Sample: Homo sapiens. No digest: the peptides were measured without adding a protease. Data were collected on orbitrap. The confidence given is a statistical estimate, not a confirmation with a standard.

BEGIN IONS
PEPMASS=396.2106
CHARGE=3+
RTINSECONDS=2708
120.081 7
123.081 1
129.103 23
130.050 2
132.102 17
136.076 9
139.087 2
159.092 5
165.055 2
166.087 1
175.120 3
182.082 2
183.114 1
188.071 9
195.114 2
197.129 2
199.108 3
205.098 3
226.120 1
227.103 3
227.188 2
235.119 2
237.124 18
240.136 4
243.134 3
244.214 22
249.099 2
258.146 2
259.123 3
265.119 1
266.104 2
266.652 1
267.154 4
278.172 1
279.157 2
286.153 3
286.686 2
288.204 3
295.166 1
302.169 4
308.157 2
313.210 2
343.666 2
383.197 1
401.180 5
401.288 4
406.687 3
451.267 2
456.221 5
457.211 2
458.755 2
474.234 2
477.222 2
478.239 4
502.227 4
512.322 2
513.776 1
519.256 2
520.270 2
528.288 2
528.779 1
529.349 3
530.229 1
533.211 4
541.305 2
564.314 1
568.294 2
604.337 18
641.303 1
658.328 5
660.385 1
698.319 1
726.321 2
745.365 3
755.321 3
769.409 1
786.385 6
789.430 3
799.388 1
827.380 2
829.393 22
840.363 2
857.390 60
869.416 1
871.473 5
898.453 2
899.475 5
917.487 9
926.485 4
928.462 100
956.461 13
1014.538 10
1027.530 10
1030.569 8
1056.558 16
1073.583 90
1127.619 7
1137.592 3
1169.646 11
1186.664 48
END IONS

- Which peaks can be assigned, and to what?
  132.102 = y1, 286.153 = b2, 401.180 = b3, 343.666 = b5^2, 857.390 = b7, 956.461 = b8, 726.321 = b6-17, 840.363 = b7-17, 829.393 = a7, 928.462 = a8

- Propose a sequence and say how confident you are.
  #1 REDERGNVVL	0.99

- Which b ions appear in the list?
  b2, b3, b5, b7 and b8.